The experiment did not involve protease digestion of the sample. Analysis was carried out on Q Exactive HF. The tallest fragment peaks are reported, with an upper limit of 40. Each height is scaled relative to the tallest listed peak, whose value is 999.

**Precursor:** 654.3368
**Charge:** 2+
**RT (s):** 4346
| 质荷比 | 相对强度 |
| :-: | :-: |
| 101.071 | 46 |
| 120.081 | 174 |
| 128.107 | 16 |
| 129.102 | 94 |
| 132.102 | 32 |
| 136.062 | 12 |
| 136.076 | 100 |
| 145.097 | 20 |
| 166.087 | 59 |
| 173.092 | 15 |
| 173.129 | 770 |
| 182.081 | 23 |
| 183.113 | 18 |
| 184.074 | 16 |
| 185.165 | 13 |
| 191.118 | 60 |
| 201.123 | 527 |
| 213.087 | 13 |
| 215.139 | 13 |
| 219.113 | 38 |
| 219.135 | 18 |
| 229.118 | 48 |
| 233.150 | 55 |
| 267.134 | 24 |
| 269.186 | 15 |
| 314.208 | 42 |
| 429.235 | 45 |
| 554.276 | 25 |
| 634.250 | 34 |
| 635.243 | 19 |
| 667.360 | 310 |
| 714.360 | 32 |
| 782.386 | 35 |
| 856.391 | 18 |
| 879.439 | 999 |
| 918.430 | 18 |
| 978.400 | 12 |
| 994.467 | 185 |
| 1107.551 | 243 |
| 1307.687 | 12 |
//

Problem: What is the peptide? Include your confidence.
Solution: TVLDPDLRMTF, near certain

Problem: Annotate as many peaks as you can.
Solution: 120.081 = imm(F) | 166.087 = y1+ | 173.129 = a2+ | 183.113 = b2-H2O+ | 201.123 = b2+ | 213.087 = DP internal | 229.118 = LD internal | 267.134 = y2+ | 314.208 = b3+ | 429.235 = b4+ | 554.276 = y4+ | 667.360 = y5+ | 714.360 = PDLRMT internal | 782.386 = y6+ | 879.439 = y7+ | 994.467 = y8+ | 1107.551 = y9+

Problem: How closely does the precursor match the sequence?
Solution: A theoretical m/z of 654.3368 puts the error at -0.1 ppm.